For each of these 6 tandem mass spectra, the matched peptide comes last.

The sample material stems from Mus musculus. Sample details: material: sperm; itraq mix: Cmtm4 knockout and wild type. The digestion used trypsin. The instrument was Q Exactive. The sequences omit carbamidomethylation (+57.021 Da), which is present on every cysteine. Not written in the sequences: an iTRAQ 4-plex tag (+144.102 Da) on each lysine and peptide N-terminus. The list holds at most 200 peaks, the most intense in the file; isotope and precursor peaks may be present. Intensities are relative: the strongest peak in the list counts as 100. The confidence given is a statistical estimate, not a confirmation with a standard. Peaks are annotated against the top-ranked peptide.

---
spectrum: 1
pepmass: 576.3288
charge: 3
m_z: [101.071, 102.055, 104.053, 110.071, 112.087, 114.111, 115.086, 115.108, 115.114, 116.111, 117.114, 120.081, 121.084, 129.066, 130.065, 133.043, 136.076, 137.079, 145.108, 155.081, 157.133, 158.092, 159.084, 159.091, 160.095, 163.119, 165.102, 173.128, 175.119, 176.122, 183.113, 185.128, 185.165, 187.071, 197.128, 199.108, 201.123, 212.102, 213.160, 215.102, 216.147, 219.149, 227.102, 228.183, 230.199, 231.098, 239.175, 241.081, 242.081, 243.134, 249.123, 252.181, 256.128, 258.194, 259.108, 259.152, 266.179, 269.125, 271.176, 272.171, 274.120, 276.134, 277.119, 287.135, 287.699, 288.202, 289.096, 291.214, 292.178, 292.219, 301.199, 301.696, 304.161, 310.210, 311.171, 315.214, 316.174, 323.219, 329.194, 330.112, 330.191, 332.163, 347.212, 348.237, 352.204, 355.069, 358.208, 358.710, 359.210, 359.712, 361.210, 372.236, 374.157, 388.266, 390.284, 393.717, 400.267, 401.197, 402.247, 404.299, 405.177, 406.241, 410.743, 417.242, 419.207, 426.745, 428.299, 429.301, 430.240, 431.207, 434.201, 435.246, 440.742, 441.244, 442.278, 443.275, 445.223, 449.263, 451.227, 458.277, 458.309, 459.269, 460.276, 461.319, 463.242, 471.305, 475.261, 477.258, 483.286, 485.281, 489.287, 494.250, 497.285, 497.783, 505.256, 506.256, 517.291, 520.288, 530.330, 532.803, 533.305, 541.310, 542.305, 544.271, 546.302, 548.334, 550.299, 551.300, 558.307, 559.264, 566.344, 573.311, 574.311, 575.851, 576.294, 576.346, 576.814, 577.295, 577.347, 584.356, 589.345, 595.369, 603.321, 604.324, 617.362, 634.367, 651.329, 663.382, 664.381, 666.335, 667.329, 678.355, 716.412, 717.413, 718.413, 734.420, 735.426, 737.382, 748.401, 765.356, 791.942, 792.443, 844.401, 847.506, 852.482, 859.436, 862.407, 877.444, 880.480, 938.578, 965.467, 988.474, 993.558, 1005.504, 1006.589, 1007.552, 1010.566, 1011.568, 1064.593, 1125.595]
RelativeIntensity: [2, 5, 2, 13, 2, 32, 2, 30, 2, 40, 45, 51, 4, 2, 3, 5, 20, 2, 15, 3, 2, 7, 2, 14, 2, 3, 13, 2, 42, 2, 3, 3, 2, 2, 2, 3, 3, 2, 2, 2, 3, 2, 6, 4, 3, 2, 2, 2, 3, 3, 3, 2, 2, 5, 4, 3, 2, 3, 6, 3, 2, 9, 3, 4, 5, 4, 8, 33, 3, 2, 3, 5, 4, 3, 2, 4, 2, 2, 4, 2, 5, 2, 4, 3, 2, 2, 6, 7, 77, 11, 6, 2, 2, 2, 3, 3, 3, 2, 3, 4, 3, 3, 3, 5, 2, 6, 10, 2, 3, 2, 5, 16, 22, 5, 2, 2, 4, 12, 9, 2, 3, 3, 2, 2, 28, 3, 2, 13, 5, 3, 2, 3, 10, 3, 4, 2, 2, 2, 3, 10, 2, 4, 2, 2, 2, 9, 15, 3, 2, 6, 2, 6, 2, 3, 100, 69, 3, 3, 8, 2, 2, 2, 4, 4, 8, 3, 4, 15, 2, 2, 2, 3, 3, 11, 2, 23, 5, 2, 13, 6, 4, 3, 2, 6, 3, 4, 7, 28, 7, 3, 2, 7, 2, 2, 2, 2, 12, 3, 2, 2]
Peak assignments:
y1 +R	175.119
y2 +E	304.161
y3 +F	451.227
y4 +V	550.299
y5 +L	663.382
y6 +A	734.420
y7 +L	847.506
y8 +Y	1010.566
y9 +D	1125.595
b1 +N	259.152
b2^2 +K	266.179
b3^2 +A	301.696
b4 +D	717.413
b4^2	359.210
b5 +Y	880.480
b5^2	440.742
b6 +L	993.558
b6^2	497.285
b7 +A	1064.593
b7^2	532.803
b8^2 +L	589.345
y1-17	158.092
y2-17	287.135
y3-17	434.201
y6-18	716.412
y6-18^2	358.710
a5	852.482
internal-LA-28	157.133
internal-LA	185.128
internal-LV-28	185.165
internal-AD	187.071
internal-LV	213.160
internal-FE-28	249.123
internal-FE-18	259.108
internal-FE	277.119
internal-KAD	459.269
imm. E	102.055
imm. R-17	112.087
imm. F	120.081
imm. Y	136.076
intact tag	145.108
tag reporter	114.111
tag reporter	115.108
tag reporter	115.114
tag reporter	116.111
tag reporter	117.114
imm. F M+1	121.084
imm. Y M+1	137.079
y1 M+1	176.122
b4^2 M+1	359.712
b5^2 M+1	441.244
b6^2 M+1	497.783
b7^2 M+1	533.305
y4 M+1	551.300
y5 M+1	664.381
b4 M+1	718.413
y6 M+1	735.426
y8 M+1	1011.568
Hits:
* NKADYLALVFER [99%]
PTMs: only the fixed ones; Order taken from the database: none

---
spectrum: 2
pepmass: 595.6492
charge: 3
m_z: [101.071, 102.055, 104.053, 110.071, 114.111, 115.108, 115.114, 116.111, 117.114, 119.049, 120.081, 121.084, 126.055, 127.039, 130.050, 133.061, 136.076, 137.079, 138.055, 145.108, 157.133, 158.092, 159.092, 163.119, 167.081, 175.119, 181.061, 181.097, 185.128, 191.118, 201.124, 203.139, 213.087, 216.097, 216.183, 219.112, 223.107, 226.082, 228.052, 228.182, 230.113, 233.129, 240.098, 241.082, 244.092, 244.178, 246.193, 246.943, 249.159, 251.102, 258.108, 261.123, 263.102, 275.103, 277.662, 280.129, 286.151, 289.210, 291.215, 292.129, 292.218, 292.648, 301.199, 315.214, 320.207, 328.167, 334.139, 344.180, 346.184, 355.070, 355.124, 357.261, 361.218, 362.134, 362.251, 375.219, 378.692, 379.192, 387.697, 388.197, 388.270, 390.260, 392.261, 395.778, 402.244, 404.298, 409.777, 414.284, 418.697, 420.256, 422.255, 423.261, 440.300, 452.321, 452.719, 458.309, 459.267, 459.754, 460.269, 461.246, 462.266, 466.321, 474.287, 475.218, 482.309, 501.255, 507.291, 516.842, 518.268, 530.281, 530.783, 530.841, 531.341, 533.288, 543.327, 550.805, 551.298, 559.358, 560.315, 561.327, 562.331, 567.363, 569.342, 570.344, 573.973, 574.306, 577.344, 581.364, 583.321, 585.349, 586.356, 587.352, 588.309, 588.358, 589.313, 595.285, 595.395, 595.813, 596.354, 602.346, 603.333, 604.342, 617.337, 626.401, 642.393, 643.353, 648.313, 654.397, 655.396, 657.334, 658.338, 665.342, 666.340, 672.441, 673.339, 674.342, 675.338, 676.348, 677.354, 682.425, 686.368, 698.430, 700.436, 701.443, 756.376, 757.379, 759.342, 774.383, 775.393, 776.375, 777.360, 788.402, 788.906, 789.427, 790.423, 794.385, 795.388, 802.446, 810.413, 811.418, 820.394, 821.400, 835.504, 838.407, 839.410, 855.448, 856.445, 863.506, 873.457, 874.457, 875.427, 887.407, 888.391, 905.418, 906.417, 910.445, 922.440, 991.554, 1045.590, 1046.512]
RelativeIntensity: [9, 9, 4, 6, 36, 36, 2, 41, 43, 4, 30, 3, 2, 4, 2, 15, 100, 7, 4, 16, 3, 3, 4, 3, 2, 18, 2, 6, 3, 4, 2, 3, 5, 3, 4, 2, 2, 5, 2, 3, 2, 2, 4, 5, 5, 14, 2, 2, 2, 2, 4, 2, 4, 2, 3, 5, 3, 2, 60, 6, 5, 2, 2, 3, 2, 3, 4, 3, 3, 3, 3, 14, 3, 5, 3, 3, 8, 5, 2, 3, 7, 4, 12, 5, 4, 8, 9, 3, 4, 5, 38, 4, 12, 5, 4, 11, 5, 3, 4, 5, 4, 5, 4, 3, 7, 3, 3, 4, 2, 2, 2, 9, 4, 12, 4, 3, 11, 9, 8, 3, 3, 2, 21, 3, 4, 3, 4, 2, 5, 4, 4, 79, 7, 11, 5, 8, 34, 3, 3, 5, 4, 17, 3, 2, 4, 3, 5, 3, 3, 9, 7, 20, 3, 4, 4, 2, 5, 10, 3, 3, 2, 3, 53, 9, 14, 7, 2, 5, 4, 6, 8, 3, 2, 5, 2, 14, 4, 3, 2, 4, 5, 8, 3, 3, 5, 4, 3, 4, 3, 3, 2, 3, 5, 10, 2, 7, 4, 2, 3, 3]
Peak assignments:
y1 +K	291.215
y2 +M	422.255
y3 +E	551.298
y4 +N	665.342
y5 +E	794.385
y6 +Q	922.440
b1 +V	244.178
b2 +I	357.261
b3 +T	458.309
b4 +E	587.352
b5 +L	700.436
b6 +Y	863.506
b7 +Q	991.554
y3-18	533.288
y4-17	648.313
y5-18	776.375
y5-17	777.360
y6-17	905.418
y6-18^2	452.719
b3-18	440.300
b4-18	569.342
b5-18	682.425
a1	216.183
a4	559.358
a5	672.441
a6	835.504
internal-EN-28	216.097
internal-EN-18	226.082
internal-QE-28	230.113
internal-QE-18	240.098
internal-EN	244.092
internal-QE	258.108
internal-YQ	292.129
internal-ITE	344.180
imm. Q	101.071
imm. E	102.055
imm. M	104.053
imm. Y	136.076
intact tag	145.108
tag reporter	114.111
tag reporter	115.108
tag reporter	115.114
tag reporter	116.111
tag reporter	117.114
imm. Y M+1	137.079
y1 M+1	292.218
y2 M+1	423.261
b4-18 M+1	570.344
b4 M+1	588.358
y4 M+1	666.340
b5 M+1	701.443
y5 M+1	795.388
y6-17 M+1	906.417
Hits:
* VITELYQENEMK [99%]
PTMs: only the fixed ones; Order taken from the database: none

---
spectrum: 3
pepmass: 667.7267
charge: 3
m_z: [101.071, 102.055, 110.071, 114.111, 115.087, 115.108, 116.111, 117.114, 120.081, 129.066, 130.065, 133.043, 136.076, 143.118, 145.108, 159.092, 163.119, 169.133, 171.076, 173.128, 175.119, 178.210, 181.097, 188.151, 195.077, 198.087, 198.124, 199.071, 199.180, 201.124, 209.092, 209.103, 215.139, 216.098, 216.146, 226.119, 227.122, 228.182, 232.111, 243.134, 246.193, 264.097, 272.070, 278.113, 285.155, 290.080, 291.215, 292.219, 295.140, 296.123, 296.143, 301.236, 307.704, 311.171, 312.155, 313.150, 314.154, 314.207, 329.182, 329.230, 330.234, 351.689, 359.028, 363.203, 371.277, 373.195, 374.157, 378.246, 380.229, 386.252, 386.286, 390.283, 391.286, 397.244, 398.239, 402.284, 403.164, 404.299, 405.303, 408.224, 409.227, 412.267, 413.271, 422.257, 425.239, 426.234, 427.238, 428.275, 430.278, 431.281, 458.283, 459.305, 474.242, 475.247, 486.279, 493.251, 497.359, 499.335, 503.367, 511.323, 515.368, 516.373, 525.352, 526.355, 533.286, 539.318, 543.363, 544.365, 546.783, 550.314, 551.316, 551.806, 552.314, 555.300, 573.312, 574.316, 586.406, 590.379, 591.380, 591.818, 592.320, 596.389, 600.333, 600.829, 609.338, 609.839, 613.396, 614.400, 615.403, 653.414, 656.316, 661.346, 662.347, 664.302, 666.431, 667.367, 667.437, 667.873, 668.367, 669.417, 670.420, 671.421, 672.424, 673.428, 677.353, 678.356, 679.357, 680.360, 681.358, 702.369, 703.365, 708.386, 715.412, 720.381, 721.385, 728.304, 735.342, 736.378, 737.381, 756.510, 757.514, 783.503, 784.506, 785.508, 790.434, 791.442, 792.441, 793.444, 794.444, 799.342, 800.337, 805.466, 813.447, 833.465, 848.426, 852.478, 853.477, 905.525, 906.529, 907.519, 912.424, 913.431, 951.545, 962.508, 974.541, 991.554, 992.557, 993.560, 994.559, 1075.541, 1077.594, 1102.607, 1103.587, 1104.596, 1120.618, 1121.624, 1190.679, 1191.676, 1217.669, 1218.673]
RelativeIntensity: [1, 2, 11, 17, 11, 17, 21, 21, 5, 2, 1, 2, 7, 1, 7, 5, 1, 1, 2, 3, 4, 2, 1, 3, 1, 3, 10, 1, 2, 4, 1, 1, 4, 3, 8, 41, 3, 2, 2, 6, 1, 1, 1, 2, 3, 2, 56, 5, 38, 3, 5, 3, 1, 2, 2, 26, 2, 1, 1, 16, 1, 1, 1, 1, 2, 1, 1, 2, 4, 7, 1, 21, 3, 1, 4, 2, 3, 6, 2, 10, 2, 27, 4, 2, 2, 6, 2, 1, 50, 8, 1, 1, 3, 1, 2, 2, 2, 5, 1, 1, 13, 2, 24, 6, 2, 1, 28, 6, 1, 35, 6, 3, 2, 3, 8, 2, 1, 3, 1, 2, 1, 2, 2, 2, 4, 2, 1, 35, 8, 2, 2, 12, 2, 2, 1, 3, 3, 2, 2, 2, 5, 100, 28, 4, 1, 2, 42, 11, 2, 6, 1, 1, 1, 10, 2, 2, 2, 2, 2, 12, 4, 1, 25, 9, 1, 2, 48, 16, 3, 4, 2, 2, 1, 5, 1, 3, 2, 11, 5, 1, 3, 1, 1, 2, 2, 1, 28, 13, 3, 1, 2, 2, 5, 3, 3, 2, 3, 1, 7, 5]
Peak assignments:
y1 +K	291.215
y2 +V	390.283
y3 +C	550.314
y4 +E	679.357
y5 +I	792.441
y6 +I	905.525
y7 +S	992.557
y8 +Q	1120.618
y9 +P	1217.669
y9^2	609.338
b1 +A	216.146
b2 +I	329.230
b3 +T	430.278
b4 +I	543.363
b5 +A	614.400
b6 +G	671.421
b7 +I	784.506
y3-17	533.286
y4-18	661.346
y7-18	974.541
y8-18	1102.607
y8-17	1103.587
y8-18^2	551.806
y9-18^2	600.333
y9-17^2	600.829
b3-18	412.267
b4-18	525.352
b5-18	596.389
b6-18	653.414
a1	188.151
a2	301.236
a3	402.284
a4	515.368
a5	586.406
a7	756.510
internal-AG	129.066
internal-SI-28	173.128
internal-QS-18	198.087
internal-PQ-28	198.124
internal-SI	201.124
internal-IT	215.139
internal-QS	216.098
internal-PQ	226.119
internal-IE	243.134
internal-EC-18	272.070
internal-EC	290.080
internal-PQS-18	295.140
internal-QSI-18	311.171
internal-PQS	313.150
internal-SII	314.207
internal-QSI	329.182
internal-IEC	403.164
internal-IPQS	426.234
internal-PQSII	539.318
imm. Q	101.071
imm. E	102.055
imm. C(cam)	133.043
intact tag	145.108
tag reporter	114.111
tag reporter	115.108
tag reporter	116.111
tag reporter	117.114
internal-PQ M+1	227.122
y1 M+1	292.219
internal-PQS-18 M+1	296.143
internal-PQS M+1	314.154
b2 M+1	330.234
y2 M+1	391.286
b3-18 M+1	413.271
internal-IPQS M+1	427.238
b3 M+1	431.281
a4 M+1	516.373
b4-18 M+1	526.355
b4 M+1	544.365
y3 M+1	551.316
y3 M+2	552.314
y9^2 M+1	609.839
b5 M+1	615.403
y4-18 M+1	662.347
b6 M+1	672.424
b6 M+2	673.428
y4 M+1	680.360
y4 M+2	681.358
a7 M+1	757.514
b7 M+1	785.508
y5 M+1	793.444
y5 M+2	794.444
y6 M+1	906.529
y7 M+1	993.560
y7 M+2	994.559
y8-17 M+1	1104.596
y8 M+1	1121.624
y9 M+1	1218.673
Hits:
* AITIAGIPQSIIECVK [99%]
PTMs: only the fixed ones; Order taken from the database: none

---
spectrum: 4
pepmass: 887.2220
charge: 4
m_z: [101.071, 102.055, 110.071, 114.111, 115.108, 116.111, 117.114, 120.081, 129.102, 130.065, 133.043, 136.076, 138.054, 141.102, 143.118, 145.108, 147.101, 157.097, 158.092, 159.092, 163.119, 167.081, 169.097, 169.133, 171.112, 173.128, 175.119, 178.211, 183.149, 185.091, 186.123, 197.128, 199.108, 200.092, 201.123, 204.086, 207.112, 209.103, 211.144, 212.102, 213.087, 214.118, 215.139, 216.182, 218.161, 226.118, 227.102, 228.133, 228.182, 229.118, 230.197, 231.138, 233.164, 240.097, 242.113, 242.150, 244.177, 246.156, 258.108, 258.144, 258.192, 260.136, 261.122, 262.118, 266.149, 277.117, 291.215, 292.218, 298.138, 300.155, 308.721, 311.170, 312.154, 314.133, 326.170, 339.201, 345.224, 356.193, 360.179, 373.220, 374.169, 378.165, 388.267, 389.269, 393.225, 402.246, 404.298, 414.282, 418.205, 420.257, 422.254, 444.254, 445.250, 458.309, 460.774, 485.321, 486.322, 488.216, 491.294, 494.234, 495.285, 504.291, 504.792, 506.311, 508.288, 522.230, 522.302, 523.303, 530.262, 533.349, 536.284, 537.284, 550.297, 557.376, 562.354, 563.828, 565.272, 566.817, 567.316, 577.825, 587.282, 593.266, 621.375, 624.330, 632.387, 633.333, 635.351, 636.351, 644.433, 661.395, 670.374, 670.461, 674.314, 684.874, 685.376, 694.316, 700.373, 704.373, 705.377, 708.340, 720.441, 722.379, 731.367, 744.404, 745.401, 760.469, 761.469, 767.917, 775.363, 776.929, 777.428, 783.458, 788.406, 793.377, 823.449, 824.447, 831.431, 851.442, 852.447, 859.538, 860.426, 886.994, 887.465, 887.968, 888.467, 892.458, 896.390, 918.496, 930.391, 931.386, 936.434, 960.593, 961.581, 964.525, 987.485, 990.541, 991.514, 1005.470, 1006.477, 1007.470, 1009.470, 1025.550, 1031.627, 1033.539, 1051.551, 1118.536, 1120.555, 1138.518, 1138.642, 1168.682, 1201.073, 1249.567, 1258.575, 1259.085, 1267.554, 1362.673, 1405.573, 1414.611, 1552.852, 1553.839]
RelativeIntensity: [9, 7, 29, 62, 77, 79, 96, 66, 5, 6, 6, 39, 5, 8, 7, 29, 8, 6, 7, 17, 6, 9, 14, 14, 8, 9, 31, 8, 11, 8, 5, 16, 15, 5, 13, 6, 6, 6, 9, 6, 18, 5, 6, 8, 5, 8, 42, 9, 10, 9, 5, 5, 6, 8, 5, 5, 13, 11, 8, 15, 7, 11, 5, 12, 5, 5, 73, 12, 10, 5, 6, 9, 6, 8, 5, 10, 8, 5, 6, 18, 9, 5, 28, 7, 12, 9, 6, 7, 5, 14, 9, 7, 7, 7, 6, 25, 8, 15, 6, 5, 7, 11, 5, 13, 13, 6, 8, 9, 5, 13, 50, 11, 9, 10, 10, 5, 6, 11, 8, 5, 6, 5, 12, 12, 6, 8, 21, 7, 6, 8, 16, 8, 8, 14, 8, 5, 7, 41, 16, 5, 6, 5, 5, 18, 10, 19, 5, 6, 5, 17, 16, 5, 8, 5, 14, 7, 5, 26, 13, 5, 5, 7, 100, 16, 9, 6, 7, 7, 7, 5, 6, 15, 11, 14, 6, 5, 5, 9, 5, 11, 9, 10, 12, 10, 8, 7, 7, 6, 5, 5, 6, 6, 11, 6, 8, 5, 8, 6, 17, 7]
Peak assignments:
y1 +K	291.215
y2 +E	420.257
y3 +L	533.349
y4 +Q	661.395
y5 +V	760.469
y6 +V	859.538
y7 +T	960.593
y8 +A	1031.627
y9 +H	1168.682
y13	1552.852
y13^2	776.929
b1 +V	244.177
b2 +E	373.220
b3 +Y	536.284
b4 +P	633.333
b5 +A	704.373
b6 +F	851.442
b7 +L	964.525
b8 +S	1051.551
y2-18	402.246
y13-18^2	767.917
b8-18	1033.539
a1	216.182
a2	345.224
a3	508.288
a6	823.449
internal-SIG	258.144
internal-PEA	298.138
internal-SPE	314.133
internal-VPE	326.170
internal-PEF	374.169
internal-PEFN	488.216
internal-PEASH	522.230
internal-PEFNV	587.282
internal-PEASHA	593.266
internal-PEFNVS	674.314
imm. Q	101.071
imm. E	102.055
imm. H	110.071
imm. F	120.081
imm. Y	136.076
intact tag	145.108
tag reporter	114.111
tag reporter	115.108
tag reporter	116.111
tag reporter	117.114
y1 M+1	292.218
b3 M+1	537.284
b5 M+1	705.377
y5 M+1	761.469
y13^2 M+1	777.428
a6 M+1	824.447
b6 M+1	852.447
Hits:
* VEYPAFLSPEFNVSIGVPEASHATVVQLEK [99%]
PTMs: only the fixed ones; Order taken from the database: P9-V17, P18-S21

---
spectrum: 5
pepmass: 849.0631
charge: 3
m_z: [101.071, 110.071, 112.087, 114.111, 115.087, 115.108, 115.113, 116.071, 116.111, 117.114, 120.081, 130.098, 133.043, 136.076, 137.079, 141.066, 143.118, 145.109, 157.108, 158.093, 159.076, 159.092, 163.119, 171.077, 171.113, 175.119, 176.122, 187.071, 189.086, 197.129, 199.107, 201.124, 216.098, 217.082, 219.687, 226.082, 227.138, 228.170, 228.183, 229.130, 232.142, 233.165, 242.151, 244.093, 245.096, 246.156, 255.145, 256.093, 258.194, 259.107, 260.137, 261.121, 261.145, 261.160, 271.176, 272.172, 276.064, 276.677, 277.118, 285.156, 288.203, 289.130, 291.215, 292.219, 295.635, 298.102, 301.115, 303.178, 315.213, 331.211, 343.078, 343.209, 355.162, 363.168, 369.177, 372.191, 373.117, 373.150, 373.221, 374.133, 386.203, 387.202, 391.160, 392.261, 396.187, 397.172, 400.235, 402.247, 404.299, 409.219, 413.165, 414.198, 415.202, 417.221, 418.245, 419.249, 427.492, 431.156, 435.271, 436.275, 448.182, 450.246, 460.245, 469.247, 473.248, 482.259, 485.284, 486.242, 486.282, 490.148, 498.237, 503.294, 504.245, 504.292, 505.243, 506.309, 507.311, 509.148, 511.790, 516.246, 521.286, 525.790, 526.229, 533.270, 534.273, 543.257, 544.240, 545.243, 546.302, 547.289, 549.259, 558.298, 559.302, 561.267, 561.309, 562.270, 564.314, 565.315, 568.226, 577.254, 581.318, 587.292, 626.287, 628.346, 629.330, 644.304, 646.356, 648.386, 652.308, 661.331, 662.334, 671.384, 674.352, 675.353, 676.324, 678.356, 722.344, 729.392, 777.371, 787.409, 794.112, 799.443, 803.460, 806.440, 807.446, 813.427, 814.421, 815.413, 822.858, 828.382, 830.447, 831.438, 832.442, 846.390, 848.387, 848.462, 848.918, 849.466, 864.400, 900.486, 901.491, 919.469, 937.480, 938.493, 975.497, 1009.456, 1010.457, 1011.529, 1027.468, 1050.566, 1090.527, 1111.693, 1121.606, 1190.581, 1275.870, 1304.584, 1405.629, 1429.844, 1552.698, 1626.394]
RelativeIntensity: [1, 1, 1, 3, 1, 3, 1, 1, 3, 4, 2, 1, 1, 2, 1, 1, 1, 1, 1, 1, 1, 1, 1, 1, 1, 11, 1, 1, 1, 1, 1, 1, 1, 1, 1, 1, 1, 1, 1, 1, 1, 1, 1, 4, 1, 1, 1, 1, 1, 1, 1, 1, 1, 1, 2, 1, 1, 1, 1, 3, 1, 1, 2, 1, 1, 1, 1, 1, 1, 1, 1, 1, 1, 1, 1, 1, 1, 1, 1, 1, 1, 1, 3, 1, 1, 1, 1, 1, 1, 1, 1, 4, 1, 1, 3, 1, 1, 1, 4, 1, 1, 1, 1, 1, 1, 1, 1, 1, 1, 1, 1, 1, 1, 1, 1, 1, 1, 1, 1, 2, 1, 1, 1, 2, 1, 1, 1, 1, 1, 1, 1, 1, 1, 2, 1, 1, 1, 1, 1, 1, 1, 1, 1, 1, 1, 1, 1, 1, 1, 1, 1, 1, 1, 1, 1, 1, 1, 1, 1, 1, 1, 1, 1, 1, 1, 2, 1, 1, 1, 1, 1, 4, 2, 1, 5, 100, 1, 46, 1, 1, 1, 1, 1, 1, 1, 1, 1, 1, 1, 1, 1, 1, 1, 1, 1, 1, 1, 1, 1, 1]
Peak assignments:
y1 +R	175.119
y2 +P	272.172
y3 +A	343.209
y5 +SQ	558.298
y6 +L	671.384
y7 +Q	799.443
y8 +T	900.486
y11 +DCE	1304.584
y12 +T	1405.629
b2 +GT	303.178
b3 +N	417.221
b4 +C	577.254
b5 +V	676.324
b6 +T	777.371
b7 +S	864.400
b8 +Y	1027.468
y1-18	157.108
y1-17	158.093
y2-17	255.145
y9-18	1011.529
b7-18	846.390
b8-18	1009.456
a4	549.259
imm. Q	101.071
imm. R-17	112.087
imm. C(cam)	133.043
imm. Y	136.076
intact tag	145.109
tag reporter	114.111
tag reporter	115.108
tag reporter	115.113
tag reporter	116.111
tag reporter	117.114
imm. Y M+1	137.079
y1 M+1	176.122
y5 M+1	559.302
y8 M+1	901.491
b8-18 M+1	1010.457
Hits:
* GTNCVTSYLTDCETQLSQAPR [99%]
PTMs: only the fixed ones; Order taken from the database: G1-T2, D11-E13, S17-Q18

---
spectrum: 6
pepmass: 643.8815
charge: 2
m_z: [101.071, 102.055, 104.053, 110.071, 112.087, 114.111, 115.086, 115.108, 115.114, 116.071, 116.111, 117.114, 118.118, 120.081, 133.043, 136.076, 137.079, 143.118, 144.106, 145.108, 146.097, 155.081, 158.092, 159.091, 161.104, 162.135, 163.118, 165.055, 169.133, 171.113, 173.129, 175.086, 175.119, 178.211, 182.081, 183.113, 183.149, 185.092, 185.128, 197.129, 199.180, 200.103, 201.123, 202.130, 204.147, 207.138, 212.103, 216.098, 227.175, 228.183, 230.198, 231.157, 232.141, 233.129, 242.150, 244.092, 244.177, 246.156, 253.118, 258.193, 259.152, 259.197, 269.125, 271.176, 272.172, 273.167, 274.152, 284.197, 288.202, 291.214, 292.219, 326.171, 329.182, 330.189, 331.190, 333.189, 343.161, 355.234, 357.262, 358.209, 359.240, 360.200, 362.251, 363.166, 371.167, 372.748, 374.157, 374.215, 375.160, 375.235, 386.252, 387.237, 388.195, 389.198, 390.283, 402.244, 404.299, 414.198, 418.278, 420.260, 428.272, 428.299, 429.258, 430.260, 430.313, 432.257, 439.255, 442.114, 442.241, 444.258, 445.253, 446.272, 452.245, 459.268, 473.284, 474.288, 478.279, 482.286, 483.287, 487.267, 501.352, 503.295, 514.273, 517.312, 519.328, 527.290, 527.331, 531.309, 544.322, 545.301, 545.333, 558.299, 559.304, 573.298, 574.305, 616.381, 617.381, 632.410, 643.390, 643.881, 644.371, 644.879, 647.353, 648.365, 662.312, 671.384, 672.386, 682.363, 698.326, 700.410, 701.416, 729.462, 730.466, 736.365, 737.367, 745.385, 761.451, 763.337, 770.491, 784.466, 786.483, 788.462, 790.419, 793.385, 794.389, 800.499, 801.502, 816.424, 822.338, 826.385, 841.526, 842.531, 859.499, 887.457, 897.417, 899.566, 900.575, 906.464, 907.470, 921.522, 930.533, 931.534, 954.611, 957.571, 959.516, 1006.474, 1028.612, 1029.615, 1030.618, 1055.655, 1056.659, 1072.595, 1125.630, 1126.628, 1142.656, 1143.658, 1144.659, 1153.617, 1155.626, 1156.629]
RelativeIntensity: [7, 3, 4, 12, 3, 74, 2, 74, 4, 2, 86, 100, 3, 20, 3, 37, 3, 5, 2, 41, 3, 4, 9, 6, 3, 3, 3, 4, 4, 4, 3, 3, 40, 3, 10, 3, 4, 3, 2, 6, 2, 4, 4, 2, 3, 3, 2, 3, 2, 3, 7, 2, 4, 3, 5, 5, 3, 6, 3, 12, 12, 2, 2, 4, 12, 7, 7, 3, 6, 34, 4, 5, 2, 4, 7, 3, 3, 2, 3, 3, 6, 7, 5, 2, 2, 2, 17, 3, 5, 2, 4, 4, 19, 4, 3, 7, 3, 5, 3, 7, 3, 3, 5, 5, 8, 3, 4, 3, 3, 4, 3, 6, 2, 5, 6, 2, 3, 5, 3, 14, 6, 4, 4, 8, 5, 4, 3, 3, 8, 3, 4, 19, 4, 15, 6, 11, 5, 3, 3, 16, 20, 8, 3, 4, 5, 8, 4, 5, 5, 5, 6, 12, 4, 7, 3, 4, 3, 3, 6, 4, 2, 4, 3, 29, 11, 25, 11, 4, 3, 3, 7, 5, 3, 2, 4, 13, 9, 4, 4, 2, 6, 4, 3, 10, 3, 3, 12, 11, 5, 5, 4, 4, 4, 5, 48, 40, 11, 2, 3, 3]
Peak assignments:
y1 +R	175.119
y2 +L	288.202
y3 +S	375.235
y4 +Q	503.295
y5 +L	616.381
y6 +I	729.462
y7 +A	800.499
y8 +V	899.566
y9 +E	1028.612
b1 +N	259.152
b2 +E	388.195
b3 +V	487.267
b4 +A	558.299
b5 +I	671.384
b6 +L	784.466
y1-17	158.092
y2-17	271.176
y3-17	358.209
b2-17	371.167
a1	231.157
a2	360.200
a3	459.268
a5	643.390
prec^2	643.881
internal-VAI	284.197
internal-LQS	329.182
internal-ILQ	355.234
imm. Q	101.071
imm. E	102.055
imm. R-17	112.087
intact tag	145.108
tag reporter	114.111
tag reporter	115.108
tag reporter	115.114
tag reporter	116.111
tag reporter	117.114
tag reporter M+1	118.118
b2 M+1	389.198
b4 M+1	559.304
y5 M+1	617.381
b5 M+1	672.386
y6 M+1	730.466
y7 M+1	801.502
y8 M+1	900.575
y9 M+1	1029.615
y9 M+2	1030.618
Hits:
* NEVAILQSLR [99%]
PTMs: only the fixed ones; Order taken from the database: none